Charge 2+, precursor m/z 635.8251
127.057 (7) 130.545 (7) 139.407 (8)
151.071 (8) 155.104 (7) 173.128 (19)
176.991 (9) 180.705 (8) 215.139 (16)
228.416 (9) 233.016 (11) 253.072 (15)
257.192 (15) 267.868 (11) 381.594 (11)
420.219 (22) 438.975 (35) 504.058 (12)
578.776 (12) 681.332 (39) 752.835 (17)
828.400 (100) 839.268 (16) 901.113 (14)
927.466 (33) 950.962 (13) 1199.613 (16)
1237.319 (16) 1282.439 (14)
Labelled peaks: y4 420.22, y6 +NF 681.33, y7 +F 828.40, y8 +V 927.47, a2 215.14
First choice: ELTVFNFSTGR (confidence 90%)
Formula: C57H87N15O18
Cleavages seen: 4 of 10
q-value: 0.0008
Order not fixed by the main ion series: E1-T3, N6-F7, S8-R11

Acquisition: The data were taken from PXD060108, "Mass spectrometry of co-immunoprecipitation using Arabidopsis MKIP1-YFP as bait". Sample source (organism): Arabidopsis thaliana. The sample: strain: Col-0; extract: anti-YFP co-immunoprecipitate. Cleavage enzyme: trypsin. Tandem mass spectra were obtained on Q Exactive. The peak lists were processed by MaxQuant, which moves fragments of known charge to their 1+ m/z.